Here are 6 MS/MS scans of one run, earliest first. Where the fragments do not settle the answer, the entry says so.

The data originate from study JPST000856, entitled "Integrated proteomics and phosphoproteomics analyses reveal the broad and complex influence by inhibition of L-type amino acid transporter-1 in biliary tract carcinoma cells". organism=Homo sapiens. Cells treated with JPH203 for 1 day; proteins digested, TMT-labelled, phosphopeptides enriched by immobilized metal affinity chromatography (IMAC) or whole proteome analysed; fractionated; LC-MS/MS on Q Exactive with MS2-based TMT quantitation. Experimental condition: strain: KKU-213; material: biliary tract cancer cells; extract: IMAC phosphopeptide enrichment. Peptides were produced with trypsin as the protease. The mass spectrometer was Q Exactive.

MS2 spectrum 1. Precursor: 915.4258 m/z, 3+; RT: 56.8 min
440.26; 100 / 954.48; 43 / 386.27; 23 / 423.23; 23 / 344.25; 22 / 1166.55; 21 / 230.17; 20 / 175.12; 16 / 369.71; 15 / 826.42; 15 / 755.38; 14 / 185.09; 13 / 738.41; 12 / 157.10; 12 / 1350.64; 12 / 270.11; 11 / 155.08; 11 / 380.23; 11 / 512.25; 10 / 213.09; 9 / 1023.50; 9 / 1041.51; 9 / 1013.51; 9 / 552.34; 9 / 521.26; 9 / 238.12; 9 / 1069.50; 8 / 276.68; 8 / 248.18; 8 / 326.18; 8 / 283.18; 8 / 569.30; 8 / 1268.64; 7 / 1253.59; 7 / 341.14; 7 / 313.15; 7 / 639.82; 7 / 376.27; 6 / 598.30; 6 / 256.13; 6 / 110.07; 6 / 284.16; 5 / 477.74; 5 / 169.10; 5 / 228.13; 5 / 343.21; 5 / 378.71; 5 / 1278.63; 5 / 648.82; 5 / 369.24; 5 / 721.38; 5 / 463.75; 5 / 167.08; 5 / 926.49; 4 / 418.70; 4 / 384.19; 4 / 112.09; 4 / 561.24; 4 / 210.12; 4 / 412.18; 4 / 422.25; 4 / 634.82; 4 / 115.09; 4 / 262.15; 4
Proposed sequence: (+229.16)-RPS(+79.97)ADSESPGTPSPDGAAWEPPAR 0.99
Share of listed intensity explained: 75%
Taxon: Homo sapiens
Peak identities:
440.26; 100 "y_4" / 954.48; 43 "y_9" / 386.27; 23 "b_1" / 423.23; 23 "y_4-NH3" / 344.25; 22 "?" / 1166.55; 21 "y_11" / 230.17; 20 "tag ion" / 175.12; 16 "y_1" / 369.71; 15 "b_5-H3PO4^2" / 826.42; 15 "y_7" / 755.38; 14 "y_6" / 185.09; 13 "SP internal" / 738.41; 12 "b_5-H3PO4" / 157.10; 12 "SP-CO internal" / 1350.64; 12 "y_13" / 270.11; 11 "PDG internal" / 155.08; 11 "PG internal" / 380.23; 11 "?" / 512.25; 10 "?" / 213.09; 9 "PD internal" / 1023.50; 9 "?" / 1041.51; 9 "b_8-H3PO4" / 1013.51; 9 "?" / 552.34; 9 "b_3-H3PO4" / 521.26; 9 "b_8-H3PO4^2" / 238.12; 9 "PGT-H2O internal" / 1069.50; 8 "y_10" / 276.68; 8 "b_3-H3PO4^2" / 248.18; 8 "?" / 326.18; 8 "y_3-NH3" / 283.18; 8 "?" / 569.30; 8 "y_5" / 1268.64; 7 "?" / 1253.59; 7 "y_12" / 341.14; 7 "PDGA internal" / 313.15; 7 "?" / 639.82; 7 "?" / 376.27; 6 "?" / 598.30; 6 "b_10-H3PO4^2" / 256.13; 6 "PGT internal" / 110.07; 6 "?" / 284.16; 5 "?" / 477.74; 5 "y_9^2" / 169.10; 5 "PA internal" / 228.13; 5 "?" / 343.21; 5 "y_3" / 378.71; 5 "?" / 1278.63; 5 "?" / 648.82; 5 "b_11-H3PO4^2" / 369.24; 5 "?" / 721.38; 5 "?" / 463.75; 5 "?" / 167.08; 5 "SP-H2O internal" / 926.49; 4 "?" / 418.70; 4 "b_5^2" / 384.19; 4 "?" / 112.09; 4 "immonium R-NH3" / 561.24; 4 "b_8-H2O^2" / 210.12; 4 "?" / 412.18; 4 "PDGAA internal" / 422.25; 4 "y_4-H2O" / 634.82; 4 "?" / 115.09; 4 "?" / 262.15; 4 "?"

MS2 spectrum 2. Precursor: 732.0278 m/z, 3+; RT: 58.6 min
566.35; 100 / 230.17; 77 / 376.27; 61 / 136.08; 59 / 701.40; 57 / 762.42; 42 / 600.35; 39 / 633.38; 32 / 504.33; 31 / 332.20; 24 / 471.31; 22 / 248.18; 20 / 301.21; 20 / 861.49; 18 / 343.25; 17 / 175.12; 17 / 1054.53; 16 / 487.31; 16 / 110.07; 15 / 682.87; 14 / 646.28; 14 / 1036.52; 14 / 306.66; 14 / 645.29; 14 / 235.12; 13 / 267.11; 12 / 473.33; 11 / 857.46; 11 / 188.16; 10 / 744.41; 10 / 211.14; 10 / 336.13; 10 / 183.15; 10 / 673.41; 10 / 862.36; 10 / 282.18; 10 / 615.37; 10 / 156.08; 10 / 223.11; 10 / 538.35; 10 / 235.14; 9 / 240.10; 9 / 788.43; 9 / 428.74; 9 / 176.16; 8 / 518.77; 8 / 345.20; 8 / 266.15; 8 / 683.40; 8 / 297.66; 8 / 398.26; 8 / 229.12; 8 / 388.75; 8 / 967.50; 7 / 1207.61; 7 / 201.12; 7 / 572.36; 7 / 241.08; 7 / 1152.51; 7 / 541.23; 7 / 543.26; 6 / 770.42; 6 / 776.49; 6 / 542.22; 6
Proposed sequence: (+229.16)-LQETSS(+79.97)QSYVEEQK(+229.16) 0.75 / (+229.16)-LQETSSQS(+79.97)YVEEQK(+229.16) 0.15
The peaks do not settle the modification site.
Taxon: Homo sapiens
Peak identities (best match):
566.35; 100 "?" / 230.17; 77 "tag ion" / 376.27; 61 "y_1" / 136.08; 59 "immonium Y" / 701.40; 57 "b_4" / 762.42; 42 "y_4" / 600.35; 39 "b_3" / 633.38; 32 "y_3" / 504.33; 31 "y_2" / 332.20; 24 "?" / 471.31; 22 "b_2" / 248.18; 20 "?" / 301.21; 20 "?" / 861.49; 18 "y_5" / 343.25; 17 "b_1" / 175.12; 17 "?" / 1054.53; 16 "?" / 487.31; 16 "y_2-NH3" / 110.07; 15 "?" / 682.87; 14 "?" / 646.28; 14 "?" / 1036.52; 14 "?" / 306.66; 14 "?" / 645.29; 14 "?" / 235.12; 13 "?" / 267.11; 12 "?" / 473.33; 11 "?" / 857.46; 11 "b_6-H3PO4" / 188.16; 10 "?" / 744.41; 10 "y_4-H2O" / 211.14; 10 "?" / 336.13; 10 "?" / 183.15; 10 "?" / 673.41; 10 "a_4" / 862.36; 10 "?" / 282.18; 10 "?" / 615.37; 10 "y_3-H2O" / 156.08; 10 "?" / 223.11; 10 "?" / 538.35; 10 "?" / 235.14; 9 "?" / 240.10; 9 "?" / 788.43; 9 "b_5" / 428.74; 9 "?" / 176.16; 8 "?" / 518.77; 8 "?" / 345.20; 8 "?" / 266.15; 8 "?" / 683.40; 8 "b_4-H2O" / 297.66; 8 "?" / 398.26; 8 "?" / 229.12; 8 "VE internal" / 388.75; 8 "?" / 967.50; 7 "?" / 1207.61; 7 "?" / 201.12; 7 "VE-CO internal" / 572.36; 7 "a_3" / 241.08; 7 "?" / 1152.51; 7 "b_8-H2O" / 541.23; 7 "?" / 543.26; 6 "?" / 770.42; 6 "b_5-H2O" / 776.49; 6 "?" / 542.22; 6 "?"

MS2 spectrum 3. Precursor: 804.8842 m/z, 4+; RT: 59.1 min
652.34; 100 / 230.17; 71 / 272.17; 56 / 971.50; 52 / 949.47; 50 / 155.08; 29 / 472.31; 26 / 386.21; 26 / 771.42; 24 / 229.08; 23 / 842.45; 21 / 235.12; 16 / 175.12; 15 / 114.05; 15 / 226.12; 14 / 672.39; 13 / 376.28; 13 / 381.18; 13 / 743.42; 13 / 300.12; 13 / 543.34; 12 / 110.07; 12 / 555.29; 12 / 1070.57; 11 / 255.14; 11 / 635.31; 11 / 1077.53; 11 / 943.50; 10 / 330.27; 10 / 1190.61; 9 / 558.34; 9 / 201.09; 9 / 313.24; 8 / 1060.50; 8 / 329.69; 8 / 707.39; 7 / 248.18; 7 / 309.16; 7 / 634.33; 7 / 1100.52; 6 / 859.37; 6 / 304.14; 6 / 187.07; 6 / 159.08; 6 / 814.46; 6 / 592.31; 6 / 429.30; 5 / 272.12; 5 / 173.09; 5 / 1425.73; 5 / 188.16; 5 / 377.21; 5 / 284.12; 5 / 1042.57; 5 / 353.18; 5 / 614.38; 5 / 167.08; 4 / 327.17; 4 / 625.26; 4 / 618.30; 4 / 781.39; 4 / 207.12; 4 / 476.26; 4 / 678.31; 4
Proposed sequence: (+42.01)-ADANK(+229.16)AEVPGATGGDS(+79.97)PHLQPAEPPGEPR 0.80 / (+42.01)-ADANK(+229.16)AEVPGAT(+79.97)GGDSPHLQPAEPPGEPR 0.20
The peaks do not settle the modification site.
Taxon: Homo sapiens
Peak identities (best match):
652.34; 100 "y_6" / 230.17; 71 "tag ion" / 272.17; 56 "y_2" / 971.50; 52 "b_7" / 949.47; 50 "y_9" / 155.08; 29 "PG internal" / 472.31; 26 "NK(+229.16) internal" / 386.21; 26 "b_5^2" / 771.42; 24 "b_5" / 229.08; 23 "b_2" / 842.45; 21 "b_6" / 235.12; 16 "PH internal" / 175.12; 15 "y_1" / 114.05; 15 "b_1" / 226.12; 14 "QP internal" / 672.39; 13 "NK(+229.16)AE internal" / 376.28; 13 "?" / 381.18; 13 "EPPG internal" / 743.42; 13 "a_5" / 300.12; 13 "b_3" / 543.34; 12 "ANK(+229.16) internal" / 110.07; 12 "immonium H" / 555.29; 12 "y_5" / 1070.57; 11 "b_8" / 255.14; 11 "y_2-NH3" / 635.31; 11 "y_6-NH3" / 1077.53; 11 "y_10" / 943.50; 10 "a_7" / 330.27; 10 "?" / 1190.61; 9 "y_11" / 558.34; 9 "K(+229.16)AE internal" / 201.09; 9 "a_2" / 313.24; 8 "?" / 1060.50; 8 "y_10-NH3" / 329.69; 8 "?" / 707.39; 7 "?" / 248.18; 7 "?" / 309.16; 7 "?" / 634.33; 7 "y_6-H2O" / 1100.52; 6 "?" / 859.37; 6 "?" / 304.14; 6 "?" / 187.07; 6 "DA internal" / 159.08; 6 "TG internal" / 814.46; 6 "a_6" / 592.31; 6 "?" / 429.30; 5 "K(+229.16)A internal" / 272.12; 5 "a_3" / 173.09; 5 "AT internal" / 1425.73; 5 "?" / 188.16; 5 "?" / 377.21; 5 "b_5-H2O^2" / 284.12; 5 "PGE internal" / 1042.57; 5 "a_8" / 353.18; 5 "?" / 614.38; 5 "ANK(+229.16)A internal" / 167.08; 4 "?" / 327.17; 4 "PGAT internal" / 625.26; 4 "?" / 618.30; 4 "?" / 781.39; 4 "y_7" / 207.12; 4 "PH-CO internal" / 476.26; 4 "PHLQ internal" / 678.31; 4 "?"

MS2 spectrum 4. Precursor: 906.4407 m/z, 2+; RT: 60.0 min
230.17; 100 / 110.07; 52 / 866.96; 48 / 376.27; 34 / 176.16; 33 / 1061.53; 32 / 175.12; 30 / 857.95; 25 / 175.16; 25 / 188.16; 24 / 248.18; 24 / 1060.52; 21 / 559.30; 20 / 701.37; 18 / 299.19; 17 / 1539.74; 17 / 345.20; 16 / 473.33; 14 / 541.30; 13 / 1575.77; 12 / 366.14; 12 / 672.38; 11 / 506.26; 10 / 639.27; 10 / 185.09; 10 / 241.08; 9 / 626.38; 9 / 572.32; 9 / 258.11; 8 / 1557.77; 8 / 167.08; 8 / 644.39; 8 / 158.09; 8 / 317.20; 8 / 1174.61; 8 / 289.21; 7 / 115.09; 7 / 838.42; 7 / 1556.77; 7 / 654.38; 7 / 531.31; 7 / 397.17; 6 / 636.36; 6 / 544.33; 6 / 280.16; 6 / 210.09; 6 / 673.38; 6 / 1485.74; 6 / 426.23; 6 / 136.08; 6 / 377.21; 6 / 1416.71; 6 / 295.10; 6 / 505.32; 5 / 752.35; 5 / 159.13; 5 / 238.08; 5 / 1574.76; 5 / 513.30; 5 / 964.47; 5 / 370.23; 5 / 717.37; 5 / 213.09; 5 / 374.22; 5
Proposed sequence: (+229.16)-S(+79.97)GGQLPSLQEETTR 0.85
Share of listed intensity explained: 25%
Taxon: Homo sapiens
Peak identities:
230.17; 100 "tag ion" / 110.07; 52 "?" / 866.96; 48 "?" / 376.27; 34 "?" / 176.16; 33 "?" / 1061.53; 32 "?" / 175.12; 30 "y_1" / 857.95; 25 "?" / 175.16; 25 "?" / 188.16; 24 "?" / 248.18; 24 "?" / 1060.52; 21 "y_9" / 559.30; 20 "?" / 701.37; 18 "?" / 299.19; 17 "?" / 1539.74; 17 "?" / 345.20; 16 "?" / 473.33; 14 "?" / 541.30; 13 "b_4-H3PO4" / 1575.77; 12 "?" / 366.14; 12 "?" / 672.38; 11 "?" / 506.26; 10 "y_4" / 639.27; 10 "b_4" / 185.09; 10 "?" / 241.08; 9 "?" / 626.38; 9 "?" / 572.32; 9 "?" / 258.11; 8 "?" / 1557.77; 8 "?" / 167.08; 8 "?" / 644.39; 8 "?" / 158.09; 8 "y_1-NH3" / 317.20; 8 "?" / 1174.61; 8 "?" / 289.21; 7 "?" / 115.09; 7 "?" / 838.42; 7 "?" / 1556.77; 7 "?" / 654.38; 7 "b_5-H3PO4" / 531.31; 7 "?" / 397.17; 6 "b_1" / 636.36; 6 "?" / 544.33; 6 "?" / 280.16; 6 "?" / 210.09; 6 "?" / 673.38; 6 "?" / 1485.74; 6 "?" / 426.23; 6 "?" / 136.08; 6 "?" / 377.21; 6 "y_3" / 1416.71; 6 "?" / 295.10; 6 "?" / 505.32; 5 "?" / 752.35; 5 "b_5" / 159.13; 5 "?" / 238.08; 5 "?" / 1574.76; 5 "?" / 513.30; 5 "?" / 964.47; 5 "?" / 370.23; 5 "?" / 717.37; 5 "?" / 213.09; 5 "?" / 374.22; 5 "?"

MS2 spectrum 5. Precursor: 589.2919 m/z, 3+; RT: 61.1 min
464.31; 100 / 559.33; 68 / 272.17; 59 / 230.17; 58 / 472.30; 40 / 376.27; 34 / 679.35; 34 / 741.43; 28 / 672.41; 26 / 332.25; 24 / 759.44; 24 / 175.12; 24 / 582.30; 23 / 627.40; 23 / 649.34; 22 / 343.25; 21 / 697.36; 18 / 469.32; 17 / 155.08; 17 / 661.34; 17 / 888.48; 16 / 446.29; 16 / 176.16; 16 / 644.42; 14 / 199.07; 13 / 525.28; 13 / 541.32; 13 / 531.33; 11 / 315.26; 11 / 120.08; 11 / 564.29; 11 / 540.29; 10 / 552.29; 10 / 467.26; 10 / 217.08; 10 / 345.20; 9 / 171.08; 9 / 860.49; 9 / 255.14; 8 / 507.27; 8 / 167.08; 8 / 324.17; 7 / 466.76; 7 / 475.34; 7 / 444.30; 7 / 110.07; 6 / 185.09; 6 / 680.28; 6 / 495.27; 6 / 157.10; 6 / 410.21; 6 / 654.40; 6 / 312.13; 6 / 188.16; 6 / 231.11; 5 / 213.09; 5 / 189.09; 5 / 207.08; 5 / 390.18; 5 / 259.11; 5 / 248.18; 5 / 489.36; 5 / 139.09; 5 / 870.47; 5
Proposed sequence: (+229.16)-LESLSETPGPSS(+79.97)PR 0.90 / (+229.16)-LESLSETPGPS(+79.97)SPR 0.05
The peaks do not settle the modification site.
Share of listed intensity explained: 57%
Taxon: Homo sapiens
Peak identities (best match):
464.31; 100 "?" / 559.33; 68 "b_3" / 272.17; 59 "y_2" / 230.17; 58 "tag ion" / 472.30; 40 "b_2" / 376.27; 34 "?" / 679.35; 34 "y_7-H3PO4" / 741.43; 28 "b_5-H2O" / 672.41; 26 "b_4" / 332.25; 24 "?" / 759.44; 24 "b_5" / 175.12; 24 "y_1" / 582.30; 23 "y_6-H3PO4" / 627.40; 23 "?" / 649.34; 22 "?" / 343.25; 21 "b_1" / 697.36; 18 "?" / 469.32; 17 "?" / 155.08; 17 "PG internal" / 661.34; 17 "?" / 888.48; 16 "b_6" / 446.29; 16 "?" / 176.16; 16 "?" / 644.42; 14 "a_4" / 199.07; 13 "ES-H2O internal" / 525.28; 13 "y_5-H3PO4" / 541.32; 13 "b_3-H2O" / 531.33; 11 "a_3" / 315.26; 11 "a_1" / 120.08; 11 "?" / 564.29; 11 "?" / 540.29; 10 "?" / 552.29; 10 "?" / 467.26; 10 "?" / 217.08; 10 "ES internal" / 345.20; 9 "?" / 171.08; 9 "?" / 860.49; 9 "a_6" / 255.14; 8 "y_2-NH3" / 507.27; 8 "?" / 167.08; 8 "PS-H2O internal" / 324.17; 7 "?" / 466.76; 7 "?" / 475.34; 7 "?" / 444.30; 7 "a_2" / 110.07; 6 "?" / 185.09; 6 "PS internal" / 680.28; 6 "y_6" / 495.27; 6 "?" / 157.10; 6 "PS-CO internal" / 410.21; 6 "?" / 654.40; 6 "b_4-H2O" / 312.13; 6 "y_5^2" / 188.16; 6 "?" / 231.11; 5 "?" / 213.09; 5 "?" / 189.09; 5 "ES-CO internal" / 207.08; 5 "?" / 390.18; 5 "?" / 259.11; 5 "?" / 248.18; 5 "?" / 489.36; 5 "?" / 139.09; 5 "?" / 870.47; 5 "b_6-H2O"

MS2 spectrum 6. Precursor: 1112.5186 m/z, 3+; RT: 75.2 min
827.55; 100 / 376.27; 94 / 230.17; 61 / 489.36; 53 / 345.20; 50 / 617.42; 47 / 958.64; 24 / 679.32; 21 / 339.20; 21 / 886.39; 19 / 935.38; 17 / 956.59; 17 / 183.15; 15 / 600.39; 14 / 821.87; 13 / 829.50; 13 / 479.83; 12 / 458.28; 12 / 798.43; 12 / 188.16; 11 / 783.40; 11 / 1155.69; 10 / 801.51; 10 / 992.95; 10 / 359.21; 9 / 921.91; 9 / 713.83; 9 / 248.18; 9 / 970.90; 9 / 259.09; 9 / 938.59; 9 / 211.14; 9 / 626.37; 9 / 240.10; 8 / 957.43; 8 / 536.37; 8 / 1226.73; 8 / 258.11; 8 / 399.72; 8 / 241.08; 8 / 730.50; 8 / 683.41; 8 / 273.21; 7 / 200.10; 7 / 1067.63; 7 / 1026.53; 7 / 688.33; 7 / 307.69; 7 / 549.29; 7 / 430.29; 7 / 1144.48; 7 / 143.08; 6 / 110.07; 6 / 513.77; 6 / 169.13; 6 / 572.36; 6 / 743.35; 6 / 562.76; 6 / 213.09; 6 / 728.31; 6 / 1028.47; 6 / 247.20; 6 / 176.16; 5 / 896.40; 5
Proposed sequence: (+229.16)-DIRS(+79.97)DVEESDSS(+79.97)EEAAAAQEPLQLK(+229.16) 0.50 / (+229.16)-DIRS(+79.97)DVEESDS(+79.97)SEEAAAAQEPLQLK(+229.16) 0.50
The peaks do not settle the modification site.
Taxon: Homo sapiens
Peak identities (best match):
827.55; 100 "y_5" / 376.27; 94 "y_1" / 230.17; 61 "tag ion" / 489.36; 53 "y_2" / 345.20; 50 "b_1" / 617.42; 47 "y_3" / 958.64; 24 "?" / 679.32; 21 "b_10-H3PO4^2" / 339.20; 21 "PLQ internal" / 886.39; 19 "?" / 935.38; 17 "b_14-H3PO4^2" / 956.59; 17 "y_6" / 183.15; 15 "PL-CO internal" / 600.39; 14 "y_3-NH3" / 821.87; 13 "?" / 829.50; 13 "?" / 479.83; 12 "?" / 458.28; 12 "b_2" / 798.43; 12 "b_5-H3PO4" / 188.16; 11 "?" / 783.40; 11 "?" / 1155.69; 10 "y_8" / 801.51; 10 "?" / 992.95; 10 "?" / 359.21; 9 "?" / 921.91; 9 "?" / 713.83; 9 "?" / 248.18; 9 "?" / 970.90; 9 "b_15-H3PO4^2" / 259.09; 9 "EE internal" / 938.59; 9 "y_6-H2O" / 211.14; 9 "PL internal" / 626.37; 9 "?" / 240.10; 8 "QE-H2O internal" / 957.43; 8 "?" / 536.37; 8 "?" / 1226.73; 8 "y_9" / 258.11; 8 "QE internal" / 399.72; 8 "b_5-H3PO4^2" / 241.08; 8 "EE-H2O internal" / 730.50; 8 "y_4" / 683.41; 8 "b_4-H3PO4" / 273.21; 7 "?" / 200.10; 7 "AQ internal" / 1067.63; 7 "y_7-NH3" / 1026.53; 7 "b_7-H3PO4" / 688.33; 7 "?" / 307.69; 7 "b_3^2" / 549.29; 7 "?" / 430.29; 7 "a_2" / 1144.48; 7 "?" / 143.08; 6 "AA internal" / 110.07; 6 "?" / 513.77; 6 "b_7-H3PO4^2" / 169.13; 6 "?" / 572.36; 6 "?" / 743.35; 6 "?" / 562.76; 6 "b_7^2" / 213.09; 6 "?" / 728.31; 6 "b_10^2" / 1028.47; 6 "?" / 247.20; 6 "?" / 176.16; 5 "?" / 896.40; 5 "b_5"